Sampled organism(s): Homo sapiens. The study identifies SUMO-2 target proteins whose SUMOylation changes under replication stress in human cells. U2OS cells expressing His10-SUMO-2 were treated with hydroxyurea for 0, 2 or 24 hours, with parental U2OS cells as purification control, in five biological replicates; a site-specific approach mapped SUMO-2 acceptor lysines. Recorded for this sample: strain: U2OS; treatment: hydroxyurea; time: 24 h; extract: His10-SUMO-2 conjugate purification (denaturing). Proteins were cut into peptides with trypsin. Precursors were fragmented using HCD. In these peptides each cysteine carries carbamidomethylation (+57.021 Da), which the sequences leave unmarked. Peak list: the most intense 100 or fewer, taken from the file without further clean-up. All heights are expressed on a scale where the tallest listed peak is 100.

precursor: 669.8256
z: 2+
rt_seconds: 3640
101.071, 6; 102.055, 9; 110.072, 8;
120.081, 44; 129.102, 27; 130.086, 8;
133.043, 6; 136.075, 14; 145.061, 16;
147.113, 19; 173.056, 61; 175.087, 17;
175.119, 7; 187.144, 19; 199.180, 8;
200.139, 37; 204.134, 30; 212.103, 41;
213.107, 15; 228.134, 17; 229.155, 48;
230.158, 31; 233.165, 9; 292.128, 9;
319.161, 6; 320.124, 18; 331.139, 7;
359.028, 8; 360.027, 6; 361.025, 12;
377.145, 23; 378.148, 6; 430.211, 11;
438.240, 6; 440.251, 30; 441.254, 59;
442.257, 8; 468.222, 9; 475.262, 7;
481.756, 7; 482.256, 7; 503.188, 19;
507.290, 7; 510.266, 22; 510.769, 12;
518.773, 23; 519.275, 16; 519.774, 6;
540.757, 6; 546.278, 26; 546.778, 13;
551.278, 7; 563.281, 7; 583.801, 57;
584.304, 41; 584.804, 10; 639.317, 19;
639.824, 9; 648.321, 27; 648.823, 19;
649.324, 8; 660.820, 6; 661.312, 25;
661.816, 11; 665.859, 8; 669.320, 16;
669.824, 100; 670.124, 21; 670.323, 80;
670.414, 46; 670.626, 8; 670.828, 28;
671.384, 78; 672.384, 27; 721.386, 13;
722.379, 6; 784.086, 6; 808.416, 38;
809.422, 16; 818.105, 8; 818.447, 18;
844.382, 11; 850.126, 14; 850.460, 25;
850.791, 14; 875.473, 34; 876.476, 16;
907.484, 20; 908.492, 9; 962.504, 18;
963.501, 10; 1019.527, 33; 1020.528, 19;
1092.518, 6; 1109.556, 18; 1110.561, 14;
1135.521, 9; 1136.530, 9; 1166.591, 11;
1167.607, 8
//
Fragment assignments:
  669.824 prec^2
  670.323 prec^2+i
  173.056 b1
  583.801 y11^2
  120.081 imm(F)
  584.304 y11^2+i
  875.473 y8
  1019.527 y10
  204.134 y2
  670.828 prec^2+2i
  129.102 y1-H2O
  661.312 prec-NH3^2
  377.145 b3
  510.266 y10^2
  503.188 b5-H2O
  147.113 y1
  1020.528 y10+i
  320.124 b2
  818.447 y7
  962.504 y9
  876.476 y8+i
  145.061 a1
  510.769 y10^2+i
  1166.591 y11
  661.816 prec-NH3^2+i
  963.501 y9+i
  584.804 y11^2+2i
  1135.521 b10
  102.055 imm(E)
  292.128 a2
  1136.530 b10+i
  130.086 y1-NH3
  481.756 y9^2
  475.262 y4
  482.256 y9^2+i
  438.240 y8^2
  660.820 prec-H2O^2
  319.161 y3
  378.148 b3+i
Assignment: (carb)-EFGSGFPVRDGK - secure
PTMs: carbamylation on the N-terminus | Calculated monoisotopic mass: 1337.6364 Da | Error: +0.2 ppm | Taxon: Homo sapiens